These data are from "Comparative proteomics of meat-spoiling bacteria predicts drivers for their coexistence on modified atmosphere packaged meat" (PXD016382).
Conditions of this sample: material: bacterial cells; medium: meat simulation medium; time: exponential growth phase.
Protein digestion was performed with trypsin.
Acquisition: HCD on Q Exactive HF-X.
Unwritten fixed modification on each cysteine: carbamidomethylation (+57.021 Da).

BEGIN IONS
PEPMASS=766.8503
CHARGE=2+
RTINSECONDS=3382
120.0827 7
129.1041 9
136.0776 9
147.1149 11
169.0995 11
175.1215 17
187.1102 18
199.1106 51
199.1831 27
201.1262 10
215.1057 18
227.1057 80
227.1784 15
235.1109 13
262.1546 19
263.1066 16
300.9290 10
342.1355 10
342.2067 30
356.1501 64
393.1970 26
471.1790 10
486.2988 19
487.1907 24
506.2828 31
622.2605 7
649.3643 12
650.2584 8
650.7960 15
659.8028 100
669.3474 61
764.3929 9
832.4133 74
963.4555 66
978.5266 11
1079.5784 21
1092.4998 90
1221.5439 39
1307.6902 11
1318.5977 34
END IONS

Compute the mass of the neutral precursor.
In daltons, 1531.686, from (m/z − 1.00728) × 2.

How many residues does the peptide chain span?
12 residues.

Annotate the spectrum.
{"immonium Y": 136.0776, "y1": 175.1215, "a2": 187.1102, "internal PE-CO": 199.1106, "b2": 215.1057, "internal PE": 227.1057, "y2": 262.1546, "internal DPE": 342.1355, "internal PEE": 356.1501, "y3": 393.1970, "internal DPEE": 471.1790, "internal PEEM": 487.1907, "y4": 506.2828, "internal PEEMY": 650.2584, "y10-H2O^2": 650.7960, "y10^2": 659.8028, "y5": 669.3474, "y6": 832.4133, "y7": 963.4555, "y8": 1092.4998, "y9": 1221.5439, "y10": 1318.5977}

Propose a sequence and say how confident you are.
VDPEEMYYLMSR [high, 99%]
Apparently also in the isolation window: LLDITTIDYPIEK, charge 2, m/z 767.44; its peaks: y1 147.1149, b2 227.1784, b3 342.2067, y4 486.2988, y5 649.3643, y6 764.3929, y8 978.5266, y9 1079.5784, y11 1307.6902